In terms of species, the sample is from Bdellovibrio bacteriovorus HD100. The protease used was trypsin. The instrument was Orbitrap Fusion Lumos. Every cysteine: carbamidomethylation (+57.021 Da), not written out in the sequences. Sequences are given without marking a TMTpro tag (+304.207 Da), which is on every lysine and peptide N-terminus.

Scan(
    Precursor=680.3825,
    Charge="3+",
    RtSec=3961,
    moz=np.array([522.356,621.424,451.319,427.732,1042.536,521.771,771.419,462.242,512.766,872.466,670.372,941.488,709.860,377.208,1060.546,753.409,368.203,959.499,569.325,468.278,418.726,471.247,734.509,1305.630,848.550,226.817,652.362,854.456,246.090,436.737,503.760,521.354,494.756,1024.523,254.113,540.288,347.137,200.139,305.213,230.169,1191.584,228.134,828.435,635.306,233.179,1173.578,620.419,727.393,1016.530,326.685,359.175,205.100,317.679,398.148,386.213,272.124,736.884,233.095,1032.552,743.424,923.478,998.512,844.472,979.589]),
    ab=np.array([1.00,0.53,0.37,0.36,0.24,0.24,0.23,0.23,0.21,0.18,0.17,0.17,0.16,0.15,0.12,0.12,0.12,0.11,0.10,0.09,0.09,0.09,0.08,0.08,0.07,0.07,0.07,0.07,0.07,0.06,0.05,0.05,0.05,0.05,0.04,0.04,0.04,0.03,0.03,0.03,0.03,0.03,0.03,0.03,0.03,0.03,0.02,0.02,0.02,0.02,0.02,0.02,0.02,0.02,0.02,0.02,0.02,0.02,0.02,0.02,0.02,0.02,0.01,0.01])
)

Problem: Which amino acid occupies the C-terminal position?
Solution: K = lysine.

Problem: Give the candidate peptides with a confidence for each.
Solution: YTTTTSTMNLVAK 99%

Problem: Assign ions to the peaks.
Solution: {"y1": 451.319, "y2": 522.356, "y3": 621.424, "y4": 734.509, "y5": 848.550, "y6": 979.589, "b1": 468.278, "b2": 569.325, "b3": 670.372, "b4": 771.419, "b5": 872.466, "b6": 959.499, "b7": 1060.546, "b8": 1191.584, "b9": 1305.630, "y11-NH3++": 727.393, "b3-H2O": 652.362, "b4-H2O": 753.409, "b5-H2O": 854.456, "b6-H2O": 941.488, "b7-H2O": 1042.536, "b8-H2O": 1173.578, "a4": 743.424, "a5": 844.472, "a7": 1032.552, "internal NL-CO": 200.139, "internal TM-CO": 205.100, "internal NL": 228.134, "internal TM": 233.095, "internal MN": 246.090, "internal TMN": 347.137, "internal MNL": 359.175, "cleaved tag": 305.213}